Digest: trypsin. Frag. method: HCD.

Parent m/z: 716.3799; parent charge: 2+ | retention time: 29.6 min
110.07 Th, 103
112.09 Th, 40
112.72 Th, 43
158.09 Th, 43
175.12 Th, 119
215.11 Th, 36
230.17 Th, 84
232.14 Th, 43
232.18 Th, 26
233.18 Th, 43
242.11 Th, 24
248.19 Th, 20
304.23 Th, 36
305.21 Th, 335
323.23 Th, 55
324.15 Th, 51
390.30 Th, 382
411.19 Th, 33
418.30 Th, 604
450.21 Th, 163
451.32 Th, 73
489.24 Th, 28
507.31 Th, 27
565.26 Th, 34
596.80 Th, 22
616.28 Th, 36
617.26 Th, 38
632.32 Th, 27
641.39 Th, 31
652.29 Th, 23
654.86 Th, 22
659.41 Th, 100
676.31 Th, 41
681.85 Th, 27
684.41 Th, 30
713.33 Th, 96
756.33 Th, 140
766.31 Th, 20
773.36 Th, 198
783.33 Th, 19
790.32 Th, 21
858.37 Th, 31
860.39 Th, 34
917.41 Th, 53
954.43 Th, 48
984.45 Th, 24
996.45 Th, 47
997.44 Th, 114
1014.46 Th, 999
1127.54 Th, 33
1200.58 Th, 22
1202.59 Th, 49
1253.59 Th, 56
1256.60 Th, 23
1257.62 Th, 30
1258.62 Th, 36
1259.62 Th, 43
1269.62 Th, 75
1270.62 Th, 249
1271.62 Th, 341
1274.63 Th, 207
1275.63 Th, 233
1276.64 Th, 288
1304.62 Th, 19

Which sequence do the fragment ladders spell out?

A precursor at m/z 716.3799 with charge 2+ means a neutral mass of 1430.745 Da.

From the C-terminus, the y series, with water plus one proton (19.018) as its origin:
y1 175.12: +156.10 = R
y2 232.14: +57.02 = G
y4 450.21: +218.07 = a gap that could be A + M(+15.99), or M + S
y6 676.31: +226.10 = a gap that could be E + P
y7 773.36: +97.05 = P
y8 860.39: +87.03 = S
y9 917.41: +57.02 = G
y10 1014.46: +97.05 = P
What is left from the last y ion to MH+: 417.29 = L/I with the terminal +304.21

From the N-terminus, the b series, with one proton (1.007) as its origin:
b1 418.30: +417.29 = L/I with the terminal +304.21
b ion 659.41: +241.11 = a gap of unknown composition

From these steps alone: (tmtpro)-LPGSP{226.10}{218.07}GR. L = Leu or Ile.

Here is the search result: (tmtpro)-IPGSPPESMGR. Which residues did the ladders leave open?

226.10 = PE (calculated 226.095)
218.07 = SM (calculated 218.073)
Its calculated mass is 1430.751 Da, and the precursor gives 1430.745.

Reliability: strong, 90%
Fragment assignments:
175.12: y1
232.14: y2
450.21: y4
676.31: y6
773.36: y7
860.39: y8
917.41: y9
1014.46: y10
418.30: b1
659.41: b4
158.09: y1-NH3
215.11: y2-NH3
756.33: y7-NH3
996.45: y10-H2O
997.44: y10-NH3
641.39: b4-H2O
390.30: a1
242.11: internal-PGS
324.15: internal-PPE
411.19: internal-SPPE
565.26: internal-PGSPPE
112.09: R-NH3 immonium
305.21: tag ion